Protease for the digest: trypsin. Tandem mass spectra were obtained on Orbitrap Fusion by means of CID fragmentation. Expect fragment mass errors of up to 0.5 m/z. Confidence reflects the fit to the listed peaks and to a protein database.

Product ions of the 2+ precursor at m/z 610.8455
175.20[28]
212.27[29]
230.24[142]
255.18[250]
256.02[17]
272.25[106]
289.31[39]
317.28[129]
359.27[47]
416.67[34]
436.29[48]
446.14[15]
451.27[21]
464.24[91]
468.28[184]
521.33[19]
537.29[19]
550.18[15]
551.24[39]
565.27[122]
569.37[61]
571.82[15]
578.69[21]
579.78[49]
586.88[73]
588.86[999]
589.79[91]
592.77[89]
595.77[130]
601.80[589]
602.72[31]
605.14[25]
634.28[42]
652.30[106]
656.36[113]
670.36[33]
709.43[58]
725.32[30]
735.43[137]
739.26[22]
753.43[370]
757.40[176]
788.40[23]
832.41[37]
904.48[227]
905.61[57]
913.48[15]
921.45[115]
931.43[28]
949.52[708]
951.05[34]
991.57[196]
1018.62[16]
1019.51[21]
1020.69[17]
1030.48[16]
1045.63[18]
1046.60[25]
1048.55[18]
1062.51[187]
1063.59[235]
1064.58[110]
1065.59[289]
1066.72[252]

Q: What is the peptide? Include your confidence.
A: [TMT6plex]-SFTSTPVPR
Confidence in the match: 0.99

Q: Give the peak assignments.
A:
mz,ion
175.20,y1
255.18,y2-NH3
272.25,y2
289.31,a1
317.28,b1
436.29,a2
451.27,y4-NH3
464.24,b2
468.28,y4
537.29,a3
551.24,y5-H2O
565.27,b3
569.37,y5
601.80,p-H2O 2+
634.28,b4-H2O
652.30,b4
656.36,y6
725.32,a5
735.43,b5-H2O
753.43,b5
757.40,y7
832.41,b6-H2O
904.48,y8
905.61,y8 isotope
931.43,b7-H2O
949.52,b7
1046.60,b8

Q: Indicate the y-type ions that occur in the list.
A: y1, y2, y4, y5, y6, y7 and y8.

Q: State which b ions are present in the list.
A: b1, b2, b3, b4, b5, b7 and b8.

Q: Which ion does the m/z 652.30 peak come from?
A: The peak at m/z 652.30 is the ion b4, which here means the first 4 residues (SFTS), charge 1+.

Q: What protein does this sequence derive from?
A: Nitroreductase domain-containing protein (PAPYR_6987, A0ABQ8UE01), residues 16 to 24.